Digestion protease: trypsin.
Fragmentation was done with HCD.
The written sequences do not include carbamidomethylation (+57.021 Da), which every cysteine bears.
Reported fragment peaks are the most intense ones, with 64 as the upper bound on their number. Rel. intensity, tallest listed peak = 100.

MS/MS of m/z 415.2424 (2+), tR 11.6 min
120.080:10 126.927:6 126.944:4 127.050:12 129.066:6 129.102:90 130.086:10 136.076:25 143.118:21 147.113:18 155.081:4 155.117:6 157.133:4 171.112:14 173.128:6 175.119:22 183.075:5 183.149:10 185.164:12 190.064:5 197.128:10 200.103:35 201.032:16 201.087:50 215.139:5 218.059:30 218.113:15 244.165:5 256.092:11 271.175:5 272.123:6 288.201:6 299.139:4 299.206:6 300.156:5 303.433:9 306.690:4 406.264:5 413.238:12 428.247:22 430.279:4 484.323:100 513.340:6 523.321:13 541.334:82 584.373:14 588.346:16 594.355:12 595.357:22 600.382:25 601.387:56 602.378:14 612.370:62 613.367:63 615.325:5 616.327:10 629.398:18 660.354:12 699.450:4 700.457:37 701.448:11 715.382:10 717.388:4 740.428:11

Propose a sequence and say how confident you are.
* KAVELAQA: 0.95

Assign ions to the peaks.
200.103 -> y2-H2O | 201.087 -> y2-NH3 | 218.113 -> y2 | 271.175 -> b5++ | 272.123 -> y3-NH3 | 299.206 -> b3 | 300.156 -> int(AVE) | 306.690 -> b6++ | 413.238 -> int(AVEL) | 428.247 -> b4 | 513.340 -> a5 | 523.321 -> b5-H2O | 541.334 -> b5 | 584.373 -> a6 | 594.355 -> b6-H2O | 612.370 -> b6 | 740.428 -> b7

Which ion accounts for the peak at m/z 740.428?
The signal at m/z 740.428 corresponds to b7, namely the first 7 residues (KAVELAQ), charge 1+.

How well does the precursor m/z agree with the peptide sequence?
A theoretical m/z of 415.2425 puts the error at -0.3 ppm.

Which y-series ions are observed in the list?
y2.

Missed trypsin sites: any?
Yes; the enzyme missed 1, after K1.